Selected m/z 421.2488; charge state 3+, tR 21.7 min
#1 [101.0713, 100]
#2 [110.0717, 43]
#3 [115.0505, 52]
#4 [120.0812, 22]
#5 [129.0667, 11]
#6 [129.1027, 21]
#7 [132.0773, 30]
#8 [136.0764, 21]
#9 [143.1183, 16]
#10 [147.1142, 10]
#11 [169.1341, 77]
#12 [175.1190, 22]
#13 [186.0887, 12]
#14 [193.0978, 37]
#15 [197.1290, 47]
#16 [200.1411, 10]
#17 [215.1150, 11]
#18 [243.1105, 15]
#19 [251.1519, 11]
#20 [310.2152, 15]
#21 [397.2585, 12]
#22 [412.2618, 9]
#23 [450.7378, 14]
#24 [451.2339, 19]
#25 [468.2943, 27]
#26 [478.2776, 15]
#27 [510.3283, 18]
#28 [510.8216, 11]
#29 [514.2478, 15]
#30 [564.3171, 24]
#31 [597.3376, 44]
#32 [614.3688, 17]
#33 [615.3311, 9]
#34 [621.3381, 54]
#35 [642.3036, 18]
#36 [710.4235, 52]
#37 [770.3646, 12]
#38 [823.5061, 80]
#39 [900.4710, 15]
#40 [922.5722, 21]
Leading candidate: GGQPVLLEAHLK
Est. probability: 0.99
Elemental formula: C57H96N16O16; Calculated mass: 1260.7190 Da; Precursor mass error: +4.4 ppm; Bond coverage: 9 of 11; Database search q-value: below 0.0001; Residues whose order the peaks leave open: H10-L11
Peak labels:
mz,ion
147.1142,y1
397.2585,y3
468.2943,y4
597.3376,y5
710.4235,y6
823.5061,y7
412.2618,y7++
922.5722,y8
115.0505,b2
243.1105,b3
129.1027,y1-H2O
215.1150,a3
310.2152,int. PVL
451.2339,int. LEAH
101.0713,imm(Q)
110.0717,imm(H)

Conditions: The material is from Desulfofundulus sp. TPOSR. Recorded for this sample: strain: TPOSR (DSM 110707); genome: GCF_011393055.1; material: cells; treatment: lactate (20 mM) as electron donor; time: mid-exponential phase. Enzyme used for proteolysis: trypsin. Setup: Orbitrap Exploris 480, HCD.